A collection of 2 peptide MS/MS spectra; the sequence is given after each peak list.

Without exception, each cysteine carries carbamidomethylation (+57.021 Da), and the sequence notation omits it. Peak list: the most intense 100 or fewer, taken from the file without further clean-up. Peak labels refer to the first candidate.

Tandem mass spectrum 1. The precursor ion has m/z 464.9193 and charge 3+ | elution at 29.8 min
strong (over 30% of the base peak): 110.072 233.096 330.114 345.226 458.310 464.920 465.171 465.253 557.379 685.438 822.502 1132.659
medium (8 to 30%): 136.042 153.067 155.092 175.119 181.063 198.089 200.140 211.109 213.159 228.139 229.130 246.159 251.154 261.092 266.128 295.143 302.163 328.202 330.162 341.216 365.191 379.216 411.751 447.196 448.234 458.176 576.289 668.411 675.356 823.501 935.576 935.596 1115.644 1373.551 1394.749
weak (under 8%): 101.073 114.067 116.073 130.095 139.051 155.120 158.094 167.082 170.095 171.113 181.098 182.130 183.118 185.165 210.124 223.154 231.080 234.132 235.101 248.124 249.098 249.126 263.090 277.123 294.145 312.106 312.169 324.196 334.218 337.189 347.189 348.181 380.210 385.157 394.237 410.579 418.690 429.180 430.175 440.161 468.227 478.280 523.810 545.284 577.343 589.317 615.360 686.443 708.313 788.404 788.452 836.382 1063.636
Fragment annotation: y1 +R (175.12), y3 +GL (345.23), y4 +L (458.31), y5 +V (557.38), y6 +Q (685.44), b6 (708.31), b7 +Q (836.38), b7^2+ (418.69), b8^2+ +V (468.23), y1-17 (158.09), y3-17 (328.20), y6-17 (668.41), p^3+ (464.92), immonium H (110.07), y6 iso1 (686.44)
Likeliest peptide: HPECALQVLGLR (confidence 0.90)
Cleavages seen: 5 of 11

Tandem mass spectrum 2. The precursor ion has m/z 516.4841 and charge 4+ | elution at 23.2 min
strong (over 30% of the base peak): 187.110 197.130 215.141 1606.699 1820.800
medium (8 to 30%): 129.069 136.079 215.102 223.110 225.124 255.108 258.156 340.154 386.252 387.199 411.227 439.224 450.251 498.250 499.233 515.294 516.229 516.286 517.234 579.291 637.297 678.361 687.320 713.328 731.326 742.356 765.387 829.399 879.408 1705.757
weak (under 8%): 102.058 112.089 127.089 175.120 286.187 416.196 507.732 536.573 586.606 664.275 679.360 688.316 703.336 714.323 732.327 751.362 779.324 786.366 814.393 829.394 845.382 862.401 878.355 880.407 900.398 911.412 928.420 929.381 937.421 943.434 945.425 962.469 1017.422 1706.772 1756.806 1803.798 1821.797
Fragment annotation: y3 +M(+15.99)RK (450.25), y4 +E (579.29), y5 +Y (742.36), y6 +S (829.39), y7 +N (943.43), y13 (1606.70), y14 +V (1705.76), y15 +D (1820.80), y2-17 (286.19), y3-64 (386.25), y4-64 (515.29), y5-64 (678.36), y6-64 (765.39), y15-64 (1756.81), b2-18 (225.12), b3-18 (340.15), b4-18 (439.22), a2 (215.14), p^3+ (688.32), immonium R-17 (112.09), immonium Y (136.08), y5-64 iso1 (679.36), y14 iso1 (1706.77), y15 iso1 (1821.80)
Likeliest peptide: EIDVDRSGTM(+15.99)NSYEM(+15.99)RK (confidence 0.99)
Cleavages seen: 8 of 16

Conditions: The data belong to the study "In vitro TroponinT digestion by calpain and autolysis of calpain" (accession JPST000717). The sample derives from Homo sapiens. Conditions of this sample: material: in vitro protein digest (troponin T and calpain); treatment: calpain digestion. Proteins were cut into peptides with trypsin. The data come from TripleTOF 5600.